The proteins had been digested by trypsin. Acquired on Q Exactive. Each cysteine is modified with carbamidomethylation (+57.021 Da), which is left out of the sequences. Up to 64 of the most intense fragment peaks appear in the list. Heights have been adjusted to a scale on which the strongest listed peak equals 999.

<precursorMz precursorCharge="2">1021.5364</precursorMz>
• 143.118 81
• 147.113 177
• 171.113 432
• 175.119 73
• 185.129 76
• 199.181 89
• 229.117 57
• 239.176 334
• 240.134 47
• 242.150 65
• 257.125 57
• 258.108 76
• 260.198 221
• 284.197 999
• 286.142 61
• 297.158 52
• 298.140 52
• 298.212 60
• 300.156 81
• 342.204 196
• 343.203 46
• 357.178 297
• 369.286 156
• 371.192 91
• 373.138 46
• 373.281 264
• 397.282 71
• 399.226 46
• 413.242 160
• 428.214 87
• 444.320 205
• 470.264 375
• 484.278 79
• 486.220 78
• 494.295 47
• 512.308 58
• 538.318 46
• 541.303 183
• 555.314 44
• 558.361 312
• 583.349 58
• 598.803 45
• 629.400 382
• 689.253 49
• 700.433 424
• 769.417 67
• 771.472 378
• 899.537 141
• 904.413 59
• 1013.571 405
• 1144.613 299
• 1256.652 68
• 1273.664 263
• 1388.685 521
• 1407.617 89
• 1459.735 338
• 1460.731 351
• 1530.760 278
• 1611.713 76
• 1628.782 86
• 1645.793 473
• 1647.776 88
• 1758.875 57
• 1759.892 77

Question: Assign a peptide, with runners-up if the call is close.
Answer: VAIIDAADEMNQAAANALLK (99%)

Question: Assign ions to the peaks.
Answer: 284.197 [b3], 1388.685 [y13], 1645.793 [y16], 171.113 [b2], 700.433 [y7], 1013.571 [y10], 629.400 [y6], 771.472 [y8], 1460.731 [y14 13C], 1459.735 [y14], 558.361 [y5], 1144.613 [y11], 1530.760 [y15], 373.281 [y3], 1273.664 [y12], 260.198 [y2], 444.320 [y4], 342.204 [int. IID], 147.113 [y1], 413.242 [int. AIID], 369.286 [a4], 899.537 [y9], 371.192 [int. IDAA], 1628.782 [y16-17], 300.156 [int. IDA], 143.118 [a2], 1759.892 [y17 13C], 258.108 [int. DAA], 185.129 [int. AI], 397.282 [b4], 769.417 [b8], 298.212 [int. AII], 512.308 [b5], 583.349 [b6], 229.117 [int. ID], 257.125 [int. AAN], 1758.875 [y17], 494.295 [b5-18], 373.138 [int. DAAD]

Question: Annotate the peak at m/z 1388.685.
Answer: The peak at m/z 1388.685 belongs to y13, i.e. the last 13 residues (DEMNQAAANALLK), charge 1+.

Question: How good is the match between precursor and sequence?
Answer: Referenced to the computed m/z of 1021.5330, the error is +3.4 ppm.